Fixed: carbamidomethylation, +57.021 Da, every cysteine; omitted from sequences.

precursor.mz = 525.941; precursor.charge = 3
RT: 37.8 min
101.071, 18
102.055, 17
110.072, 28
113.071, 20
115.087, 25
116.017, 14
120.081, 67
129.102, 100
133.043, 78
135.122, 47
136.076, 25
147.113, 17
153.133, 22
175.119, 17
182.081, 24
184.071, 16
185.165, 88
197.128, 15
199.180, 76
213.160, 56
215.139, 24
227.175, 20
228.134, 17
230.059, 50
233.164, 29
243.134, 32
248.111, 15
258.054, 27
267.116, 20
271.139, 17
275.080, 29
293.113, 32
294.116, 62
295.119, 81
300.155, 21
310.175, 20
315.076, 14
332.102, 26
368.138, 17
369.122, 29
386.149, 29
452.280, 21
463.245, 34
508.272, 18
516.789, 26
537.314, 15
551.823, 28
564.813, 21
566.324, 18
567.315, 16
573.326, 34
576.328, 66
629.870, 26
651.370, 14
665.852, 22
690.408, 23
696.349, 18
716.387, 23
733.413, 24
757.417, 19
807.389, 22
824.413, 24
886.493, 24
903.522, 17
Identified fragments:
y1: 147.11
y3: 463.25
y4: 576.33
y5: 733.41
y7: 903.52
y8++: 516.79
y9++: 573.33
y11++: 651.37
b2: 275.08
b3: 332.10
y1-H2O: 129.10
y5-NH3: 716.39
y7-NH3: 886.49
y8-NH3++: 508.27
y9-NH3++: 564.81
b2-NH3: 258.05
b3-NH3: 315.08
a1: 133.04
NGV internal: 271.14
LEG internal: 300.16
imm E: 102.06
Best hit: CNGVLEGIR[Deamidated]ICRK
Match probability: 0.90
Molecular formula: C64H114N22O20S2; Theoretical neutral mass: 1574.8021 Da; Cleavages seen: 9 of 12; Observed mass: 1574.801 Da; Residues the ladder does not order: C1-N2, G7-I8, C11-R12

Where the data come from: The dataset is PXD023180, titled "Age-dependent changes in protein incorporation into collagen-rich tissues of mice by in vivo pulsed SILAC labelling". Taxon: Mus musculus. Experimental condition: treatment: pulsed SILAC heavy lysine diet. The proteins were cleaved with trypsin. Note that fragmentation was by HCD.